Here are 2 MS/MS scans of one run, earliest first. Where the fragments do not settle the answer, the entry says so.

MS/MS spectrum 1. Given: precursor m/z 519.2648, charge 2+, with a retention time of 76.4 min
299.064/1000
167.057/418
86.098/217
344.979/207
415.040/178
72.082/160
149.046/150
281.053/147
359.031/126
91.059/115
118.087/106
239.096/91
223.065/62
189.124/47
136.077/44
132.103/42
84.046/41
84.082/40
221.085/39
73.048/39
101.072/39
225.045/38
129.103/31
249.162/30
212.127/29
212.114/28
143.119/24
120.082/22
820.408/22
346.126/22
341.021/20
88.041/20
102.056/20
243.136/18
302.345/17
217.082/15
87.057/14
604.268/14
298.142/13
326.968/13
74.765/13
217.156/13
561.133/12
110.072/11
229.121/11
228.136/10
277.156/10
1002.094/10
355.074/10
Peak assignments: nothing assigned
Top candidate: unassigned

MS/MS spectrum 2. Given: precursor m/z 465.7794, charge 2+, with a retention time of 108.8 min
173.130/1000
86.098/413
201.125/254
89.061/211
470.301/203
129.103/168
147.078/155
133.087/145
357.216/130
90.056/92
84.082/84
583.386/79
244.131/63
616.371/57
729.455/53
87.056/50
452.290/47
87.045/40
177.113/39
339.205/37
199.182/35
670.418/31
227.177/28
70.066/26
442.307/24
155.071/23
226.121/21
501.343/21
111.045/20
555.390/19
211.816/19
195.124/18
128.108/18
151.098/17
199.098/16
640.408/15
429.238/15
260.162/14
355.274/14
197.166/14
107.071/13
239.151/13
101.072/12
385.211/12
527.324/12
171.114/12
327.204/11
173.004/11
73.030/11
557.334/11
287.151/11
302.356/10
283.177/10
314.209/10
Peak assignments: nothing assigned
Top candidate: no peptide assigned

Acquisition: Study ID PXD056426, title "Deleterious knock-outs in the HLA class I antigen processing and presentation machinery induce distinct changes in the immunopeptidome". Derived from Homo sapiens. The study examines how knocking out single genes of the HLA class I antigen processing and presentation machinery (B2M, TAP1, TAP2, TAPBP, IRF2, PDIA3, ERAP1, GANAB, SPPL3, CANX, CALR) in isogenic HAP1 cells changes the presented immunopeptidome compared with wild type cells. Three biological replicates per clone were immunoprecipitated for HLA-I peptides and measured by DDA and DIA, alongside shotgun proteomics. Recorded for this sample: strain: HAP1; material: cultured cells; extract: HLA class I immunopeptides (W6/32 immunoprecipitation). Prep note: protease digestion skipped. Instrument: Q Exactive HF, HCD.